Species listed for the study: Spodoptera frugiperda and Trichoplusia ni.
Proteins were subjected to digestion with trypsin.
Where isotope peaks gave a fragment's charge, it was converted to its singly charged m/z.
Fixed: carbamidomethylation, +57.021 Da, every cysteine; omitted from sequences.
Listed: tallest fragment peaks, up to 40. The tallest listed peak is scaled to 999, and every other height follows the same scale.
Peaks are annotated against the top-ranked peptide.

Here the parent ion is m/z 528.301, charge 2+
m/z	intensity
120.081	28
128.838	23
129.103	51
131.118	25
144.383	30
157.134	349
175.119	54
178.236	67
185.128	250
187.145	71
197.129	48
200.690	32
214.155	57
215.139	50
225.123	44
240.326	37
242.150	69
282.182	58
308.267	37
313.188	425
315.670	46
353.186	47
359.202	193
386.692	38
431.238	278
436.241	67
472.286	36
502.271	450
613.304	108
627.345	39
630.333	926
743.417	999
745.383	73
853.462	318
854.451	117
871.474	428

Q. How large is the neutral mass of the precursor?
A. Computed: 1054.587 Da. Method: (m/z − 1.00728) × 2.

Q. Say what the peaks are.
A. {"175.119": "y1 +R", "431.238": "y4 +AAN", "502.271": "y5 +A", "630.333": "y6 +Q", "315.670": "y6²⁺", "743.417": "y7 +I", "871.474": "y8 +Q", "436.241": "y8²⁺", "185.128": "b2 +AL", "313.188": "b3 +Q", "613.304": "y6-NH3", "854.451": "y8-NH3", "157.134": "a2", "214.155": "int LQ-CO", "242.150": "int LQ"}

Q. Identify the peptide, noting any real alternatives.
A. ALQIQAAANR - very high, 99%

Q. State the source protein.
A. MICOS complex subunit MIC60 (LOC113494706, A0A7E5VKW5, Trichoplusia ni), residues 437 to 446.

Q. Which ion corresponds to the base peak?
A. The ion y7 gives the peak at m/z 743.417; it corresponds to the last 7 residues (IQAAANR), charge 1+.

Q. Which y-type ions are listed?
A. y1, y4, y5, y6, y7 and y8.

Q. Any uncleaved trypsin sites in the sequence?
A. None present.